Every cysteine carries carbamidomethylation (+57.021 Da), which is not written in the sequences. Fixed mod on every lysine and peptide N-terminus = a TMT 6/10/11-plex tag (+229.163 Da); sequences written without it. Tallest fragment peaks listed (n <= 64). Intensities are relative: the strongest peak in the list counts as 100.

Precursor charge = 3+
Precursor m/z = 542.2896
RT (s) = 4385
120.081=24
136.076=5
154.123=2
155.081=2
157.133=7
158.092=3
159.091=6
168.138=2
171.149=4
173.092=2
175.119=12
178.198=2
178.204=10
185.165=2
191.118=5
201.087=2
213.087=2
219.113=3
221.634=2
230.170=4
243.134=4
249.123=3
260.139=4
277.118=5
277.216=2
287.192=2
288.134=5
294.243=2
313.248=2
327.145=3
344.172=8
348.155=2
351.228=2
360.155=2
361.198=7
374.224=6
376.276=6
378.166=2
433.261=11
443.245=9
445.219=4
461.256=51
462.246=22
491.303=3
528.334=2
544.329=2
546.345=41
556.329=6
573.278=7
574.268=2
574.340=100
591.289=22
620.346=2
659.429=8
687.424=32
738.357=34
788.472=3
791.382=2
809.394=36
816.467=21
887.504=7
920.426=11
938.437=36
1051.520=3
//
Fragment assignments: 175.119 -> y1 +R, 361.198 -> y2 +W, 462.246 -> y3 +T, 591.289 -> y4 +E, 738.357 -> y5 +F, 809.394 -> y6 +A, 938.437 -> y7 +E, 1051.520 -> y8 +I, 287.192 -> b1 +G, 374.224 -> b2 +S, 461.256 -> b3 +S, 574.340 -> b4 +L, 687.424 -> b5 +I, 816.467 -> b6 +E, 887.504 -> b7 +A, 158.092 -> y1-NH3, 344.172 -> y2-NH3, 445.219 -> y3-NH3, 573.278 -> y4-H2O, 574.268 -> y4-NH3, 791.382 -> y6-H2O, 920.426 -> y7-H2O, 443.245 -> b3-H2O, 556.329 -> b4-H2O, 433.261 -> a3, 546.345 -> a4, 659.429 -> a5, 788.472 -> a6, 173.092 -> int EA-CO, 191.118 -> int AF-CO, 201.087 -> int EA, 219.113 -> int AF, 243.134 -> int IE, 249.123 -> int FE-CO, 260.139 -> int TW-CO, 277.118 -> int FE, 288.134 -> int TW, 348.155 -> int EAF, 360.155 -> int FET-H2O, 378.166 -> int FET, 120.081 -> Imm-F, 159.091 -> Imm-W, 230.170 -> cleaved tag
Sequence: GSSLIEAFETWR (99%)
Elemental formula: C71[13C]4H114N17[15N]O22
Mass error: +0.6 ppm
Intensity explained: 90%
Bonds covered: 11 of 11
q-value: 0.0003
Residues the ladder does not order: none

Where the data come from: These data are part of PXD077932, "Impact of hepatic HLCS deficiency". The sample was sourced from Mus musculus. Conditions of this sample: run type: fraction series; material: liver; genotype: Hlcs floxed; time: 24 h fasted; tmt mix: eGFP-injected control and iCre-injected Hlcs liver knockout; fraction: 8. Peptides were produced with trypsin as the protease. Acquisition details: instrument Orbitrap Fusion Lumos, fragmentation HCD.